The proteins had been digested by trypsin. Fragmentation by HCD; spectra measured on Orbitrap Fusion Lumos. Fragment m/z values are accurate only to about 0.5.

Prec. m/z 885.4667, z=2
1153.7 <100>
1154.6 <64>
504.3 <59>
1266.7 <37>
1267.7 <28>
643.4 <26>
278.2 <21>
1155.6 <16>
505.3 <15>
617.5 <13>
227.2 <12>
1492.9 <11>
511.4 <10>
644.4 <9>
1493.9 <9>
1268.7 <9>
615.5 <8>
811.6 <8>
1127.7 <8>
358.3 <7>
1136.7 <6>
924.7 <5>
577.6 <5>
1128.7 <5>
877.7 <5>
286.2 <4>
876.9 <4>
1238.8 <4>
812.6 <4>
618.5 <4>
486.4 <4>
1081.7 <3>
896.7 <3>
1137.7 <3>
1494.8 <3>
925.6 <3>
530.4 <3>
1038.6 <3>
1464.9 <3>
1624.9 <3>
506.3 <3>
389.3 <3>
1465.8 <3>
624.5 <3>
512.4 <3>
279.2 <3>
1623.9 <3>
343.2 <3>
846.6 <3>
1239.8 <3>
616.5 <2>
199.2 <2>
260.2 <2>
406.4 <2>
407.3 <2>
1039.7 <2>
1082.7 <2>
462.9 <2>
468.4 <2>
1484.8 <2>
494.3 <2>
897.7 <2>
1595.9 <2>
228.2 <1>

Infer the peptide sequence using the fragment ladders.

The precursor has m/z 885.4667 and charge 2+, which gives a neutral mass of 1768.919 Da.

y ions read from the C-terminal end; the starting point is water plus a proton (19.018):
y2 278.2: +259.2 = possibly C(+57.02) + V, or K/Q + M (order not shown)
y3 407.3: +129.1 = E
y4 504.3: +97.0 = P
y5 617.5: +113.2 = L/I
y7 846.6: +229.1 = possibly D + N, or K/Q + T (order not shown)
y 1127.7: +281.1 = an open gap
y 1484.8: +357.1 = an open gap
Mass difference, last y ion to MH+: 285.1 = possibly E + R, or V + W (order not shown)

For the b series, read from the N-terminus and start from a proton (1.007):
b2 286.2: +285.2 = possibly E + R, or V + W (order not shown)
b4 530.4: +244.2 = possibly D + E, or F + P, or L/I + M, or M(+15.99) + P (order not shown)
b5 643.4: +113.0 = L/I
b7 811.6: +168.2 = possibly A + P (order not shown)
b8 924.7: +113.1 = L/I
b9 1038.6: +113.9 = N
b10 1153.7: +115.1 = D
b11 1266.7: +113.0 = L/I
b13 1492.9: +226.2 = possibly E + P, or L/I + L/I (order not shown)
b14 1623.9: +131.0 = M
Between the last b ion and the whole peptide (MH+ - H2O): 128.0 = K/Q

That gives [285.2 Da][244.2 Da]L[168.2 Da]LNDLPEM(K/Q); these steps do not settle the rest. L = Leu or Ile.

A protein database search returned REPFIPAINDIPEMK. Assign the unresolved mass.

- RE: calculated 285.144, observed 285.2
- PF: calculated 244.121, observed 244.2
- PA: calculated 168.090, observed 168.2
Total: 1768.918 Da calculated, 1768.919 Da from the precursor.

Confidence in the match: 99%
Annotation: 278.2 y2 | 407.3 y3 | 504.3 y4 | 617.5 y5 | 846.6 y7 | 1127.7 y10 | 1484.8 y13 | 286.2 b2 | 530.4 b4 | 643.4 b5 | 811.6 b7 | 924.7 b8 | 1038.6 b9 | 1153.7 b10 | 1266.7 b11 | 1492.9 b13 | 1623.9 b14 | 260.2 y2-18 | 389.3 y3-18 | 486.4 y4-18 | 1136.7 b10-17 | 615.5 a5 | 896.7 a8 | 1238.8 a11 | 1464.9 a13 | 505.3 y4 isotope | 618.5 y5 isotope | 644.4 b5 isotope | 812.6 b7 isotope | 925.6 b8 isotope | 1039.7 b9 isotope | 1128.7 y10 isotope | 1137.7 b10-17 isotope | 1154.6 b10 isotope | 1267.7 b11 isotope | 1493.9 b13 isotope | 1624.9 b14 isotope